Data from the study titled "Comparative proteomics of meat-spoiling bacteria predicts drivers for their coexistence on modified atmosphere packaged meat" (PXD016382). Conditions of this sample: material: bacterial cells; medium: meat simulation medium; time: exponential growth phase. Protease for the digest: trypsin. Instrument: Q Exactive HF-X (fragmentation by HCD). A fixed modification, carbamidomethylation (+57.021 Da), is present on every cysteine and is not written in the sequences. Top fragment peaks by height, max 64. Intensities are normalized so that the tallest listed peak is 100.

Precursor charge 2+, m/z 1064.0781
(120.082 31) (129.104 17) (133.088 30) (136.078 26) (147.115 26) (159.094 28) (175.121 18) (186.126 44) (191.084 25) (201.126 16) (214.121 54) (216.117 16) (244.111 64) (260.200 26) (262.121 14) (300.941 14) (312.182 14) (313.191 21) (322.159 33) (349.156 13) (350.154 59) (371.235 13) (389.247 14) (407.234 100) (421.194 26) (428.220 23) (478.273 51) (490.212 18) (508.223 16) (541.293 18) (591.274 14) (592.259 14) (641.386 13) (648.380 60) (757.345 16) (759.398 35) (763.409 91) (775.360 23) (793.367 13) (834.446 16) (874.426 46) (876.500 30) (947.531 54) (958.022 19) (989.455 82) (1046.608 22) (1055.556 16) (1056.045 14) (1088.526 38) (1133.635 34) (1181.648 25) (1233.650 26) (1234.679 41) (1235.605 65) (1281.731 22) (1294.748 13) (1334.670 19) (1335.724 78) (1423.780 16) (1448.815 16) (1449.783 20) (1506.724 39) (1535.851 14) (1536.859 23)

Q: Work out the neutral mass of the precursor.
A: The value is 2126.142 Da, the product of (m/z − 1.00728) and 2.

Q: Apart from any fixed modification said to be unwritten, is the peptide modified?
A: No, none.

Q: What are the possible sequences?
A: NVVDYLELSDKYSLVELK (confidence 0.99)

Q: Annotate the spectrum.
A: b2 = 214.121, a2 = 186.126, immonium Y = 136.078, y2 = 260.200, y1 = 147.115, y10 = 1181.648, y13 = 1536.859, b4 = 428.220, b3 = 313.191, y1-H2O = 129.104, precursor-NH3^2+ = 1055.556, y12 = 1423.780, b5 = 591.274, y3 = 389.247, y3-H2O = 371.235, y11 = 1294.748
Likely interfering peptide: GWFNSSITTSVAINGIAPYK (2+, m/z 1063.57): b2 = 244.111, y3 = 407.234, y4 = 478.273, b5 = 592.259, y6 = 648.380